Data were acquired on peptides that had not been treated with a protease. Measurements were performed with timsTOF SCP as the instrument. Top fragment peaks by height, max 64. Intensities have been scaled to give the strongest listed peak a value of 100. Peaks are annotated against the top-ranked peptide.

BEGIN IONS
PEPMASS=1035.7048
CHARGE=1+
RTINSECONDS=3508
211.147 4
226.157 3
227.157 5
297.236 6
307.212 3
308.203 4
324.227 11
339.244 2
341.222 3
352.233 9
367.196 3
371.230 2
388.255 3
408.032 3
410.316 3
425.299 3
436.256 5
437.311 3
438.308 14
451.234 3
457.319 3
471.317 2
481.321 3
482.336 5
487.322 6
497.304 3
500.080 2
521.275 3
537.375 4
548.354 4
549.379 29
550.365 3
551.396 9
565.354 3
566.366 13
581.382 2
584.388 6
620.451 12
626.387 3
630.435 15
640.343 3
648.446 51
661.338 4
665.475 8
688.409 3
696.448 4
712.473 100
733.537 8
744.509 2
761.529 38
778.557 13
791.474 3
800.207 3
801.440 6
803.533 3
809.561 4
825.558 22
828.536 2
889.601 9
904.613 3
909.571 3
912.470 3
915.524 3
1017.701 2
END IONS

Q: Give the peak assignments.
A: 211.147 = b2, 226.157 = internal-PK, 324.227 = b3, 339.244 = internal-LPK, 341.222 = internal-VLQ, 388.255 = y3, 438.308 = internal-LPKV, 487.322 = y4, 549.379 = b5, 566.366 = internal-PKVLQ, 620.451 = a6, 630.435 = b6-H2O, 648.446 = b6, 712.473 = y6, 733.537 = a7, 744.509 = b7-NH3, 761.529 = b7, 825.558 = y7, 889.601 = b8, 1017.701 = prec-H2O

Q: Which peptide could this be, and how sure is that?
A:
* PLLPKVLQK: 0.99

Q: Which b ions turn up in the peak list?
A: b2, b3, b5, b6, b7 and b8.

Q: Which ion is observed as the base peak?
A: m/z: 712.473 | Ion: y6 | Description: the last 6 residues (PKVLQK), charge 1+

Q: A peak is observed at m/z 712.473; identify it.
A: The ion y6 gives the peak at m/z 712.473; it corresponds to the last 6 residues (PKVLQK), charge 1+.

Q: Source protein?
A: E3 SUMO-protein ligase ZBED1 (ZBED1, O96006), residues 599 to 607.